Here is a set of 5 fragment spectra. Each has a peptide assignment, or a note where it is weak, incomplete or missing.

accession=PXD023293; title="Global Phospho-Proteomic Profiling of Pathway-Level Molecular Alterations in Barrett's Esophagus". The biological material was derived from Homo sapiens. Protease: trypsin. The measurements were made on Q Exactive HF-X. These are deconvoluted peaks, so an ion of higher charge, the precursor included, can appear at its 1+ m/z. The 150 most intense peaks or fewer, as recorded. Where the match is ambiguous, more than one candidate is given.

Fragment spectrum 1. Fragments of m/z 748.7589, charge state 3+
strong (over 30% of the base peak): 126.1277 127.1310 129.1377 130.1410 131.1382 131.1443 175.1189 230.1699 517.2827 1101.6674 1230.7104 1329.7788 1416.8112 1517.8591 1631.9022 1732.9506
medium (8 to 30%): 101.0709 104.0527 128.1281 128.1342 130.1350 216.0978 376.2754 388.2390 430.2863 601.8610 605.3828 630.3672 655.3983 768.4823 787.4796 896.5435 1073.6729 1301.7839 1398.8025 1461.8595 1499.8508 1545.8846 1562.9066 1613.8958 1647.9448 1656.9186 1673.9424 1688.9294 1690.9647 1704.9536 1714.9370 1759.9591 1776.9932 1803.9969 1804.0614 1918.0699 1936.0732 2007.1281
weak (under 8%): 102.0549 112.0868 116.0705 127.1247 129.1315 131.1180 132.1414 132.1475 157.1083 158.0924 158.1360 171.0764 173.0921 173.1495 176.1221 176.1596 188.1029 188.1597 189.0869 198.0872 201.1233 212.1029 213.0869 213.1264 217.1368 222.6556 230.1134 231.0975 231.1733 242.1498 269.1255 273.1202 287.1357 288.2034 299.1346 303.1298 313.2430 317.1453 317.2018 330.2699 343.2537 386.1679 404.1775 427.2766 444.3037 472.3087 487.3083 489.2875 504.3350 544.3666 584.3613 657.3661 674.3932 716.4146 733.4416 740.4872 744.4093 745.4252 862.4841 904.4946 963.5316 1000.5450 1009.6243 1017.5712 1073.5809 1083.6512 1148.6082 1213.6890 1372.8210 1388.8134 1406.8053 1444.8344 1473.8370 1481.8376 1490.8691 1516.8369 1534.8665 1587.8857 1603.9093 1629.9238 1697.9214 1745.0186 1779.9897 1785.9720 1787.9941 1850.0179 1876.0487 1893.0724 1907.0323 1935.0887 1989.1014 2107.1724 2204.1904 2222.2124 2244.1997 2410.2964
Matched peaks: 101.07 is immonium Q, 102.05 is immonium E, 126.13 is reporter, 127.12 is reporter, 127.13 is reporter, 128.13 is reporter, 128.13 is reporter, 129.13 is reporter, 129.14 is reporter, 130.14 is reporter, 130.14 is reporter, 131.14 is reporter, 131.14 is reporter, 132.14 is reporter M+1, 132.15 is reporter M+1, 230.17 is cleaved tag, 231.17 is cleaved tag M+1, 343.25 is b1, 376.28 is y1, 430.29 is b2, 487.31 is y2-NH3, 504.34 is y2, 605.38 is y3, 655.40 is b4, 716.41 is y4-NH3, 733.44 is y4, 740.49 is a5, 768.48 is b5, 862.48 is y5, 896.54 is b6, 963.53 is y6, 1009.62 is b7, 1073.58 is y7-H2O, 1148.61 is y8
Leading candidate: [TMT6plex]-ISPQIQLSGQTEQTQK[TMT6plex], probability 0.90
Mods: a TMT 6/10/11-plex tag on the N-terminus and a TMT 6/10/11-plex tag on K16; Share of listed intensity explained: 33%; Bond coverage: 13 of 15; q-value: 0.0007

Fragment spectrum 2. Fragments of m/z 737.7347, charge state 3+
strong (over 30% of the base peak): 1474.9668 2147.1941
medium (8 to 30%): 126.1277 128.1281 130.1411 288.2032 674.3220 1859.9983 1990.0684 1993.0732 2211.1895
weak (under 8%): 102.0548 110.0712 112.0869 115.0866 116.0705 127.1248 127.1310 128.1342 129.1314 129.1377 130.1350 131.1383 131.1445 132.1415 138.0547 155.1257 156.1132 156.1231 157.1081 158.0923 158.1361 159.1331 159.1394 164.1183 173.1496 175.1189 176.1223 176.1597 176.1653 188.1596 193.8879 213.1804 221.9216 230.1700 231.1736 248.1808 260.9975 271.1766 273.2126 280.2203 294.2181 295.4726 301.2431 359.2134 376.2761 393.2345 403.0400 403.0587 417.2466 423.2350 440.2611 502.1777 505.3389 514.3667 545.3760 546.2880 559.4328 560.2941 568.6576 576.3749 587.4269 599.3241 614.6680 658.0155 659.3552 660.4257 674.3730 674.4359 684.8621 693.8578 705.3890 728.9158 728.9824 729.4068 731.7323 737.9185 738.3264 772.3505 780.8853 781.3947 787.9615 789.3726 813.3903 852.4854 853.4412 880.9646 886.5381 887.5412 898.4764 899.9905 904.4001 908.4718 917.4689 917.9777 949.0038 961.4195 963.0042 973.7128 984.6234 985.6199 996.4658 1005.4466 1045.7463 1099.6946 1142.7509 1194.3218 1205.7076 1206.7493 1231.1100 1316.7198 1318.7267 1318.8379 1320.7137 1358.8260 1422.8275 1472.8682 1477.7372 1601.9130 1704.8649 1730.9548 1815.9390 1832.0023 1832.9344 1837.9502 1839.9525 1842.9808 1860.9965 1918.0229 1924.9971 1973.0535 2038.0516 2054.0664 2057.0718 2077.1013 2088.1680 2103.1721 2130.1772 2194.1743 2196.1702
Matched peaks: 102.05 is immonium E, 112.09 is immonium R-NH3, 126.13 is reporter, 127.12 is reporter, 127.13 is reporter, 128.13 is reporter, 128.13 is reporter, 129.13 is reporter, 129.14 is reporter, 130.14 is reporter, 130.14 is reporter, 131.14 is reporter, 131.14 is reporter, 132.14 is reporter M+1, 157.11 is y1-H2O, 158.09 is y1-NH3, 175.12 is y1, 176.12 is y1 M+1, 230.17 is cleaved tag, 231.17 is cleaved tag M+1, 271.18 is y2-NH3, 288.20 is y2, 294.22 is b1 2+, 417.25 is y3, 546.29 is y4, 559.43 is a1, 587.43 is b1, 731.73 is p-H2O 3+, 772.35 is y6-NH3, 789.37 is y6, 904.40 is y7, 1005.45 is y8, 1142.75 is b4-CH4SO, 1206.75 is b4, 1358.83 is b6-CH4SO, 1422.83 is b6, 1472.87 is b7-CH4SO, 1477.74 is y10, 1601.91 is b8-CH4SO, 1730.95 is b9-CH4SO, 1860.00 is b10-CH4SO, 1861.00 is b10-CH4SO M+1, 2211.19 is p
Leading candidate: [TMT6plex]-K[TMT6plex]M[Oxidation]K[TMT6plex]DTDNEEEIR, probability 0.90
Mods: a TMT 6/10/11-plex tag on the N-terminus, a TMT 6/10/11-plex tag on K1, oxidation on M2 and a TMT 6/10/11-plex tag on K3; Share of listed intensity explained: 40%; Bond coverage: 9 of 11; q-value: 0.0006

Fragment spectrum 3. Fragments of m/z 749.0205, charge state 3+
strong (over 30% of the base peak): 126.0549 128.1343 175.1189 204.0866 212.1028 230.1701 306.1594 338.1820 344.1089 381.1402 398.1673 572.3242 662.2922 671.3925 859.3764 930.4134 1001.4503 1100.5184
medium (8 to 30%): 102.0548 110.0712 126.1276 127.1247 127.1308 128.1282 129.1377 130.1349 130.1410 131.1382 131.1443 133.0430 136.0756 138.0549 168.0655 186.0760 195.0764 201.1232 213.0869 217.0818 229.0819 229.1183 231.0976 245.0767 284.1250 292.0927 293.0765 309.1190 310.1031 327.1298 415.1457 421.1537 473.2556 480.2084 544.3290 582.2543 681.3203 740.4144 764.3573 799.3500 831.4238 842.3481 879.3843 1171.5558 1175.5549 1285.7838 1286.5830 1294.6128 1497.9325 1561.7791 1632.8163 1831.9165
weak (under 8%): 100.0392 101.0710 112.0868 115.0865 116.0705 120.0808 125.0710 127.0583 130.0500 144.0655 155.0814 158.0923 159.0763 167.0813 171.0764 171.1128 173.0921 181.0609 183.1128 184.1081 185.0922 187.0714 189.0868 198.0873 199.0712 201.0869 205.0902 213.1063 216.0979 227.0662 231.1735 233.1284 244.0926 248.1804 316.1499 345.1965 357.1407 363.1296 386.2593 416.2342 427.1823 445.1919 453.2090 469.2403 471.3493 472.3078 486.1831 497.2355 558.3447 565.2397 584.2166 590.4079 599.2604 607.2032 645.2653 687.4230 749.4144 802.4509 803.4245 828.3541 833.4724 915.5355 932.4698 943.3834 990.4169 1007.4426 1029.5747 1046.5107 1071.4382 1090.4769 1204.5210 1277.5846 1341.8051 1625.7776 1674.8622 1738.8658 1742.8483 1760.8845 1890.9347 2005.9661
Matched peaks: 100.04 is b1, 101.07 is immonium Q, 102.05 is immonium E, 110.07 is immonium H, 112.09 is immonium R-NH3, 120.08 is immonium F, 126.13 is reporter, 127.12 is reporter, 127.13 is reporter, 128.13 is reporter, 128.13 is reporter, 129.14 is reporter, 130.13 is reporter, 130.14 is reporter, 131.14 is reporter, 131.14 is reporter, 158.09 is y1-NH3, 175.12 is y1, 201.09 is a2, 229.08 is b2, 230.17 is cleaved tag, 231.17 is cleaved tag M+1, 306.16 is y2, 344.11 is b3, 415.15 is b4, 486.18 is b5, 565.24 is y5, 645.27 is y6-NH3, 662.29 is y6, 799.35 is y7, 1742.85 is y13-NH3
Leading candidate: [Acetyl]-GEDAAQAEK[TMT6plex]FQHPGSDMR, probability 0.99
Mods: acetylation on the N-terminus and a TMT 6/10/11-plex tag on K9; Share of listed intensity explained: 27%; Bond coverage: 10 of 17; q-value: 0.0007

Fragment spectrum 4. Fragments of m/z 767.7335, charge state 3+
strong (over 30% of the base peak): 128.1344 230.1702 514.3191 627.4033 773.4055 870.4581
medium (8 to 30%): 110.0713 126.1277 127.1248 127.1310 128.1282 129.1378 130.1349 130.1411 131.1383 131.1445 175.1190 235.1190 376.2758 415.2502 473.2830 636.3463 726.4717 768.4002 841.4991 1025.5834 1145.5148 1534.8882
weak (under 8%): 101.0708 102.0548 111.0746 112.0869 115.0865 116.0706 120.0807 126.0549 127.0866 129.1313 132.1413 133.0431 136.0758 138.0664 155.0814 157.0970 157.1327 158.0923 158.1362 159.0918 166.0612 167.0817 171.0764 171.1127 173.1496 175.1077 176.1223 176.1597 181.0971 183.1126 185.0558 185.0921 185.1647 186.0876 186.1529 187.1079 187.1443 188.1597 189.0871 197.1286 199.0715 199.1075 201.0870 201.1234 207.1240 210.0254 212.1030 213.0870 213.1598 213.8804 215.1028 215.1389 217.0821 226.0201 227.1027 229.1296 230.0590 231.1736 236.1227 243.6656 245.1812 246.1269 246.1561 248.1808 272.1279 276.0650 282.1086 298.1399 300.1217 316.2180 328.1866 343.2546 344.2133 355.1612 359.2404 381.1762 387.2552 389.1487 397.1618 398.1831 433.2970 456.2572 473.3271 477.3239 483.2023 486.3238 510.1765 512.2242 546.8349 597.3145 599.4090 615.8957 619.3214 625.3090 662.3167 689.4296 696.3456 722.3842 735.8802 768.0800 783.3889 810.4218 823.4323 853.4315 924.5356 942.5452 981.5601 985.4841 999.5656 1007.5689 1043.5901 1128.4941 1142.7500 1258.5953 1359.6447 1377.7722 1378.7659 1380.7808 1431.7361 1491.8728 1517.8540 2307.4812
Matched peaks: 110.07 is immonium H, 111.07 is immonium H M+1, 112.09 is immonium R-NH3, 126.13 is reporter, 127.12 is reporter, 127.13 is reporter, 128.13 is reporter, 128.13 is reporter, 129.13 is reporter, 129.14 is reporter, 130.13 is reporter, 130.14 is reporter, 131.14 is reporter, 131.14 is reporter, 132.14 is reporter M+1, 133.04 is immonium C(cam), 136.08 is immonium Y, 158.09 is y1-NH3, 171.11 is internal AV, 175.12 is y1, 176.12 is y1 M+1, 185.09 is internal DP-CO, 185.16 is internal VI-CO, 187.11 is internal VD-CO, 187.14 is internal TI-CO, 189.09 is internal DT-CO, 197.13 is internal TI-H2O, 199.07 is internal DT-H2O, 207.12 is internal PH-CO, 213.09 is internal DP, 213.16 is internal VI, 215.10 is internal VD, 215.14 is internal TI, 217.08 is internal DT, 229.13 is y2-NH3, 230.17 is cleaved tag, 231.17 is cleaved tag M+1, 235.12 is internal PH, 236.12 is internal PH M+1, 246.16 is y2, 276.07 is internal C[Carbamidomethyl]D, 316.22 is a1, 328.19 is internal IVD, 344.21 is b1, 359.24 is y3, 387.26 is a2, 389.15 is internal IC[Carbamidomethyl]D, 398.18 is internal PHY, 415.25 is b2, 456.26 is y4-NH3, 473.28 is y4, 486.32 is a3, 510.18 is internal C[Carbamidomethyl]DPH, 512.22 is internal PHYN, 514.32 is b3, 599.41 is a4, 619.32 is y5-NH3, 625.31 is internal PHYNL, 627.40 is b4, 636.35 is y5, 696.35 is internal PHYNLA, 726.47 is b5, 773.41 is y6, 841.50 is b6, 853.43 is y7-NH3, 870.46 is y7, 924.54 is b7-H2O, 942.55 is b7, 985.48 is y8, 1025.58 is b8-H2O, 1043.59 is b8, 1128.49 is y9-NH3, 1145.51 is y9, 1258.60 is y10, 1359.64 is y11, 1431.74 is b11
Leading candidate: [TMT6plex]-NAVIVDTTIC[Carbamidomethyl]DPHYNLAR, probability 0.99
Mods: a TMT 6/10/11-plex tag on the N-terminus and carbamidomethylation on C10; Share of listed intensity explained: 80%; Bond coverage: 17 of 17; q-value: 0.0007

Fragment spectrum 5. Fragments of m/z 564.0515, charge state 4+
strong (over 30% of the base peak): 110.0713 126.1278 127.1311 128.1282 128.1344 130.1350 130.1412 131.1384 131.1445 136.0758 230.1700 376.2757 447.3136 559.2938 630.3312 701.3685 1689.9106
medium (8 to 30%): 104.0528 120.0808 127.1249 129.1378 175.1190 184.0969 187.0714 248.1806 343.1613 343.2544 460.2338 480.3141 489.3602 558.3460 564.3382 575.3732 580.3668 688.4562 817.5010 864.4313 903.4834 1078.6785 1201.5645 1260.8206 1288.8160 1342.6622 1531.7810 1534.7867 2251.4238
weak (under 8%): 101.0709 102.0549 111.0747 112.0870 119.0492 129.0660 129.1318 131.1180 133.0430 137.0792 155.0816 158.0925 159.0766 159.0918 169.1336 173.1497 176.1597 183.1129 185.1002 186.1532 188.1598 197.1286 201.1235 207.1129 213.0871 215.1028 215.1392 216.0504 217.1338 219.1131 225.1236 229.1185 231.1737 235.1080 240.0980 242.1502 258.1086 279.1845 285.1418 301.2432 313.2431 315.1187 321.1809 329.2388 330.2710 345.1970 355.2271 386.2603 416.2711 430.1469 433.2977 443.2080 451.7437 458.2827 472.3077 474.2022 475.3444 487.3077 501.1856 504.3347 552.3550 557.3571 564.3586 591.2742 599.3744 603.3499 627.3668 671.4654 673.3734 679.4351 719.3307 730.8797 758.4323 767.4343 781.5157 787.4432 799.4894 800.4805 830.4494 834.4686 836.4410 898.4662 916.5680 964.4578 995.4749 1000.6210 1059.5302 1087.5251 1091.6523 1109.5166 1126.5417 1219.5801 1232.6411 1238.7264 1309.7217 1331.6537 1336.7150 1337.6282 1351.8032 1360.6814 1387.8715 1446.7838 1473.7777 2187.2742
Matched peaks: no assignments
Leading candidate: no reliable match